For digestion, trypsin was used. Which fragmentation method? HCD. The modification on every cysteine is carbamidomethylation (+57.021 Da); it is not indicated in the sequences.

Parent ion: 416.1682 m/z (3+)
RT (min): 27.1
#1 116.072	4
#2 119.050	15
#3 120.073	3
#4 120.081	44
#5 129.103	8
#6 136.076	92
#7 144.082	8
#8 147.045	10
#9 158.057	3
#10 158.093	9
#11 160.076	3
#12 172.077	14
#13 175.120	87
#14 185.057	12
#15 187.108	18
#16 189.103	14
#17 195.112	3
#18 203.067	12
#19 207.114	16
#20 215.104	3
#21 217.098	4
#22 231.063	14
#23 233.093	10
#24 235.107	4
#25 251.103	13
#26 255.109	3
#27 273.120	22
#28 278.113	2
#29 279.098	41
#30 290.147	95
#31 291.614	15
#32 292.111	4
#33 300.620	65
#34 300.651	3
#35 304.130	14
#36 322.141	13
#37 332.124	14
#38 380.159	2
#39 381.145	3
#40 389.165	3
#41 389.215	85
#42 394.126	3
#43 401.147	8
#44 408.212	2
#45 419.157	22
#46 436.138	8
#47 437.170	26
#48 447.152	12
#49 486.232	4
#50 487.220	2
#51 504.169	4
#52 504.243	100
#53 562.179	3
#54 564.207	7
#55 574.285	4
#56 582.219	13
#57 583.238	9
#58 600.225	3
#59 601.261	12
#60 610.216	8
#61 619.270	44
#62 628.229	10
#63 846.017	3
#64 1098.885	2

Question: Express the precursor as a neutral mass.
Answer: 1245.483 Da, obtained as 3 × (m/z − 1.00728).

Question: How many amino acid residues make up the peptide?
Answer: The peptide is 10 residues long.

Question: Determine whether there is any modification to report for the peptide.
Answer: No, there is none to report.

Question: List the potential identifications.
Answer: YDDSFDDVDR (0.99)

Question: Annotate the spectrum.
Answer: imm(F) 120.08; imm(Y) 136.08; y1-NH3 158.09; y1 175.12; int. DS-H2O 185.06; int. DV-CO 187.11; y3(2+) 195.11; int. DS 203.07; int. SF-CO 207.11; int. DV 215.10; int. SF-H2O 217.10; int. DD 231.06; int. SF 235.11; a2 251.10; y2-NH3 273.12; b2 279.10; y2 290.15; y3 389.22; b3 394.13; y4-H2O 486.23; y4-NH3 487.22; y4 504.24; y5-H2O 601.26; b5-H2O 610.22; y5 619.27; b5 628.23

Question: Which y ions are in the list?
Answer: y1, y2, y3, y4 and y5.

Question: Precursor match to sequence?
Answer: Computed m/z 416.1668, giving +3.4 ppm error.

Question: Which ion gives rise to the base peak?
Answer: At m/z 504.243: y4, corresponding to the last 4 residues (DVDR), charge 1+.